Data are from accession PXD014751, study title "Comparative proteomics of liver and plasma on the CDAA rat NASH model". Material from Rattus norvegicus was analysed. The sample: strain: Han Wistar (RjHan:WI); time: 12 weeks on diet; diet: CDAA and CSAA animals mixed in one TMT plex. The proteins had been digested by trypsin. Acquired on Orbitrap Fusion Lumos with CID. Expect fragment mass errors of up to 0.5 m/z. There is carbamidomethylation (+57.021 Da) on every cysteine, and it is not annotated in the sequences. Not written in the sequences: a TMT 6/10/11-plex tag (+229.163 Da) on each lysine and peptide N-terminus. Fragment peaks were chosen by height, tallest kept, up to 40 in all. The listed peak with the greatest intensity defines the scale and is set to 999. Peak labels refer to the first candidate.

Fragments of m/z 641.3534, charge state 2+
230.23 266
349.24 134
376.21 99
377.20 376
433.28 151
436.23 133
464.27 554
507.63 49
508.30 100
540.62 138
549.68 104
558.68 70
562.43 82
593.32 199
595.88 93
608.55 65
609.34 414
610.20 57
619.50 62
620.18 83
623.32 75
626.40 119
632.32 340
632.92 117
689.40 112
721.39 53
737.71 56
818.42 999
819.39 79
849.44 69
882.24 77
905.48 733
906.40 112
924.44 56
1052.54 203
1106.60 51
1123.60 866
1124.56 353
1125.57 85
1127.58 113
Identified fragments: a1 = 349.24; y1 = 376.21; b1 = 377.20; y2 = 433.28; a2 = 436.23; b2 = 464.27; y3 = 593.32; prec-H2O²⁺ = 632.32; b4 = 689.40; y4 = 721.39; y5 = 818.42; y5 isotope = 819.39; b5 = 849.44; y6 = 905.48
Match: FSPQCGK (prob. 0.99)
Mods: only the fixed ones; Calculated mass: 1280.6953 Da; Mass error: -2.4 ppm; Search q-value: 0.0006; Precursor neutral mass: 1280.692 Da; Cleavage: one end was not made by the enzyme; Residues the ladder does not order: none